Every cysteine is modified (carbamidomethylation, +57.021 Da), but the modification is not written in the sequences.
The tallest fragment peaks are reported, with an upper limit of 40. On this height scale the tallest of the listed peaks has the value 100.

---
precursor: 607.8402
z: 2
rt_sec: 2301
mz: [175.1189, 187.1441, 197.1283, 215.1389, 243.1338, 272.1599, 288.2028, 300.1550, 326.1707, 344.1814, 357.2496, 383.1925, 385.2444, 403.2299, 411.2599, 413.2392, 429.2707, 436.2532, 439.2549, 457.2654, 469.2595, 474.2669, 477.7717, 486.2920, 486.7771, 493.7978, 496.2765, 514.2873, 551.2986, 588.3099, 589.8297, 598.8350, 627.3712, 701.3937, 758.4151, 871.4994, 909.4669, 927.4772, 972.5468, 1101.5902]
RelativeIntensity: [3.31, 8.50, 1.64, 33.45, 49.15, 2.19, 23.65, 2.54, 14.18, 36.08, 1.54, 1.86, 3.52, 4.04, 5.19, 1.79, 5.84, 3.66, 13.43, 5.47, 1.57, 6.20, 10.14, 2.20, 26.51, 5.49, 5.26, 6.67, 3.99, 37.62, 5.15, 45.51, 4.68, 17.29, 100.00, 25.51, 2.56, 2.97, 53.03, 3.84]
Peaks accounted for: y1 (175.1189), a2 (215.1389), b2 (243.1338), TLG internal (272.1599), y2 (288.2028), ADI internal (300.1550), b3-H2O (326.1707), b3 (344.1814), TLGI internal (385.2444), y3 (403.2299), a4 (429.2707), y8++ (436.2532), b4-H2O (439.2549), b4 (457.2654), y4 (474.2669), y9-H2O++ (477.7717), a5 (486.2920), y9++ (486.7771), b5-H2O (496.2765), b5 (514.2873), y10++ (551.2986), y5 (588.3099), precursor-H2O++ (598.8350), b6 (627.3712), y6 (701.3937), y7 (758.4151), y8 (871.4994), b9-H2O (909.4669), b9 (927.4772), y9 (972.5468), y10 (1101.5902)
Interpretation: LETLGINADIR
Match probability: 99%
Chemical formula: C52H91N15O18; Calculated monoisotopic mass: 1213.6667 Da; Error: -0.7 ppm; Intensity explained: 94%; Observed mass: 1213.666 Da

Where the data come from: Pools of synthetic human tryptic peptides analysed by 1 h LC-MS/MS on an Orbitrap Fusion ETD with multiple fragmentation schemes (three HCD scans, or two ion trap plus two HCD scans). The sample: run type: standard. Peptide fragmentation: HCD. Sample: chemically synthesised peptides.